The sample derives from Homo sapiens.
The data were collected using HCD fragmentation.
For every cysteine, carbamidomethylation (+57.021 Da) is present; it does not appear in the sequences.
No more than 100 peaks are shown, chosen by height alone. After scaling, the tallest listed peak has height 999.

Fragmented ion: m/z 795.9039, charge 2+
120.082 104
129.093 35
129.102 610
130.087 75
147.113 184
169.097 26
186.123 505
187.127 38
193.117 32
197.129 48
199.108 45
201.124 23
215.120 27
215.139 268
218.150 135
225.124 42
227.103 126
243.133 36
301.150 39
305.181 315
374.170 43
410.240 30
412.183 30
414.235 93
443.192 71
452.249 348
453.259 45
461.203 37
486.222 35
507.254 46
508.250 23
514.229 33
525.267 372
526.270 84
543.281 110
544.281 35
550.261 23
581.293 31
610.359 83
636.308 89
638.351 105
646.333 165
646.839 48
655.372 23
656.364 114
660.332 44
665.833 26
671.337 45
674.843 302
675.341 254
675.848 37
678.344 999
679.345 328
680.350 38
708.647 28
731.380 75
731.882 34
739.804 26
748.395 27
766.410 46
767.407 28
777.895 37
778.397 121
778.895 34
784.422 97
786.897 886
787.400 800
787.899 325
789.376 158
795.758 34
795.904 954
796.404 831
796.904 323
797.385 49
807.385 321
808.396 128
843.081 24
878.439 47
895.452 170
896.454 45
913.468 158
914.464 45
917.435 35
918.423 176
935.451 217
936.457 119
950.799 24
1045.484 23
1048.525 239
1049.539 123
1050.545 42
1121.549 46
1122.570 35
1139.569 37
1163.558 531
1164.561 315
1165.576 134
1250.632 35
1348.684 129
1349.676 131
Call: ELGKDLQEPEFSAK 99%
Molecular formula: C70H111N17O25 | Error: -0.3 ppm | Neutral mass: 1589.793 Da | Order not shown by the fragments: none
What each peak is: 120.082 F immonium, 129.102 y1-H2O, 130.087 y1-NH3, 147.113 y1, 186.123 GK internal, 187.127 GK internal+i, 199.108 EP-CO internal, 201.124 y2-NH3, 215.139 a2, 218.150 y2, 225.124 b2-H2O, 227.103 EP internal, 243.133 b2, 301.150 GKD internal, 305.181 y3, 374.170 PEF internal, 410.240 b4-H2O, 414.235 LGKD internal, 452.249 y4, 461.203 PEFS internal, 486.222 DLQE internal, 525.267 b5-H2O, 526.270 b5-H2O+i, 543.281 b5, 544.281 b5+i, 581.293 y5, 638.351 b6-H2O, 646.333 y11^2, 646.839 y11^2+i, 656.364 b6, 660.332 y6-H2O, 665.833 y12-H2O^2, 674.843 y12^2, 675.341 y12^2+i, 675.848 y12^2+2i, 678.344 y6, 679.345 y6+i, 680.350 y6+2i, 731.380 y13^2, 731.882 y13^2+i, 766.410 b7-H2O, 767.407 b7-H2O+i, 784.422 b7, 786.897 p-H2O^2, 787.400 p-H2O^2+i, 787.899 p-H2O^2+2i, 789.376 y7-H2O, 795.904 p^2, 796.404 p^2+i, 796.904 p^2+2i, 807.385 y7, 895.452 b8-H2O, 896.454 b8-H2O+i, 913.468 b8, 914.464 b8+i, 917.435 y8-H2O, 918.423 y8-NH3, 935.451 y8, 936.457 y8+i, 1048.525 y9, 1121.549 b10-H2O, 1139.569 b10, 1163.558 y10, 1164.561 y10+i, 1348.684 y12, 1349.676 y12+i